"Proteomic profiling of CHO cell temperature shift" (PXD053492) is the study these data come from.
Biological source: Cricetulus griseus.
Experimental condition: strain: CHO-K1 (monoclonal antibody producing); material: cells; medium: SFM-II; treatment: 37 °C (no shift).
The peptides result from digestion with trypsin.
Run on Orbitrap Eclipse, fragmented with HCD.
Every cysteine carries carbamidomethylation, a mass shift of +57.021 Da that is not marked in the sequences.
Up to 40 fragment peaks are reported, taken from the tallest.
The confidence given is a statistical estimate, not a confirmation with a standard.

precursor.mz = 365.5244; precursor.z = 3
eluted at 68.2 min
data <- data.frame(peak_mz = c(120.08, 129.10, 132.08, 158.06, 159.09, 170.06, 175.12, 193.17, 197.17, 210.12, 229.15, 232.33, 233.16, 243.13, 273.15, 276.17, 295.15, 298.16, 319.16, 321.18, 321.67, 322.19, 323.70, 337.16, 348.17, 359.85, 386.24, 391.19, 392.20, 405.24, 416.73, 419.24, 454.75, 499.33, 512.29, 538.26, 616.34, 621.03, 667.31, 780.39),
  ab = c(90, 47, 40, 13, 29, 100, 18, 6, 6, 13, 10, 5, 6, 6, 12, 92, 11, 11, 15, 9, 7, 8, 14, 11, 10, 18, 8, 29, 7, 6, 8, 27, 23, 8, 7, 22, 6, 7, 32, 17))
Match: WKLEFDTR
How sure: 99%
Modified residues: none
Mass error: -3.9 ppm
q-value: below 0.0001
Fragment annotation:
mz,ion
175.12,y1
276.17,y2
391.19,y3
538.26,y4
667.31,y5
780.39,y6
454.75,y7++
298.16,b2-NH3
359.85,parent-NH3+++
243.13,int(LE)
120.08,immonium F
159.09,immonium W